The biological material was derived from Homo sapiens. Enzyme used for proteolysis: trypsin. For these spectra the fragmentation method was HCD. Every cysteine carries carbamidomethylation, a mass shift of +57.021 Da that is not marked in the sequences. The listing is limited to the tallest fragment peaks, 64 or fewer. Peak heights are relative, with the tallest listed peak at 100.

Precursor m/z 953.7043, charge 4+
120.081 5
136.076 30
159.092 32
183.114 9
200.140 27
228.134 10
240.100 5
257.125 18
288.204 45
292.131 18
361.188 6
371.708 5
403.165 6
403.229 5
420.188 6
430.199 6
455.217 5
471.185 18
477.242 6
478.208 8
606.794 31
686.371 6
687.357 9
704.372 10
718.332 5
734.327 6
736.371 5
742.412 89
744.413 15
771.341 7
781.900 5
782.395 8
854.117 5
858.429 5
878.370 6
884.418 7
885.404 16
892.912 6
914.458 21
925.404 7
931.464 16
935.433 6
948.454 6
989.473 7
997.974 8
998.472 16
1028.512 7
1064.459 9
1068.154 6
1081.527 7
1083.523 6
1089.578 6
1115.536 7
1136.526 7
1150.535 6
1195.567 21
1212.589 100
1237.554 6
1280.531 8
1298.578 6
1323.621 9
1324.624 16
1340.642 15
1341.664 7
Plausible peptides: {"QVPEHLPFMGSNDLSDVQWYQQPSNGDPLEDIR": "fairly confident"}
Chemical formula: C167H247N45O56S
Error: +7.8 ppm
Species: Homo sapiens
Observed mass: 3810.788 Da
Residues the ladder does not order: Q1-V2, P3-L6, P7-D16, V17-Q18, W19-Q21, G26-D27, P28-E30, I32-R33
Assigned peaks:
ion	m/z
immonium F	120.081
immonium Y	136.076
immonium W	159.092
a2	200.140
b2	228.134
int QQ	257.125
y2	288.204
int YQ	292.131
y6²⁺	371.708
y3	403.229
int YQQ	420.188
int DPLE	455.217
int PSNGD	471.185
int QWY	478.208
y11²⁺	606.794
b6-H2O	686.371
b6-NH3	687.357
b6	704.372
b13-NH3²⁺	718.332
y6	742.412
b16²⁺	884.418
y8	914.458
b8-NH3	931.464
b18-NH3²⁺	989.473
b18²⁺	997.974
b18²⁺ isotope	998.472
y9	1028.512
y10	1115.536
y31³⁺	1195.567
y11	1212.589
y12-NH3	1323.621
y12	1340.642